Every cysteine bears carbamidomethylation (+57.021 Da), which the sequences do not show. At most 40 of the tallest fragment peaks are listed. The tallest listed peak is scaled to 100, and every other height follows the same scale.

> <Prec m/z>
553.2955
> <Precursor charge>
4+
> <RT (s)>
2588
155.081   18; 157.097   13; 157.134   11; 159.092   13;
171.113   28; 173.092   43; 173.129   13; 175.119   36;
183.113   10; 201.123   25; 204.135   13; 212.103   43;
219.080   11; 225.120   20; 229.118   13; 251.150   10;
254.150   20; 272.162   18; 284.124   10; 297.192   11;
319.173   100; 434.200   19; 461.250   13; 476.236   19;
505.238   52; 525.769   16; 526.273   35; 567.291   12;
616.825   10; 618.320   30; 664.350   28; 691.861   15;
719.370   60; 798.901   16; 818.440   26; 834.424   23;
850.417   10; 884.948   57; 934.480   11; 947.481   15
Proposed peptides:
1. LGTAVTAVDRAAHEVTLADGSR (99%)
Modified residues: none
Formula: C92H156N30O33
Calculated monoisotopic mass: 2209.1451 Da
Error: +3.5 ppm
Matched intensity: 67%
Cleavages seen: 14 of 21
Measured neutral mass: 2209.153 Da
Ions assigned: 155.081 = internal-TA-H2O | 171.113 = b(2) | 173.092 = internal-TA | 173.129 = internal-VT-CO | 175.119 = y(1) | 183.113 = internal-VT-H2O | 201.123 = internal-VT | 229.118 = internal-EV | 254.150 = b(3)-H2O | 272.162 = b(3) | 319.173 = y(3) | 434.200 = y(4) | 505.238 = y(5) | 618.320 = y(6) | 691.861 = y(13) 2+ | 719.370 = y(7) | 818.440 = y(8) | 834.424 = y(16) 2+ | 884.948 = y(17) 2+ | 934.480 = y(18) 2+ | 947.481 = y(9)

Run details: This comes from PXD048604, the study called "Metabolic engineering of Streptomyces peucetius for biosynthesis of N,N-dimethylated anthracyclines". Sampled organism(s): Streptomyces peucetius subsp. caesius. The proteins underwent trypsin digestion. The fragmentation method was HCD, and the measurements were made on Q Exactive HF.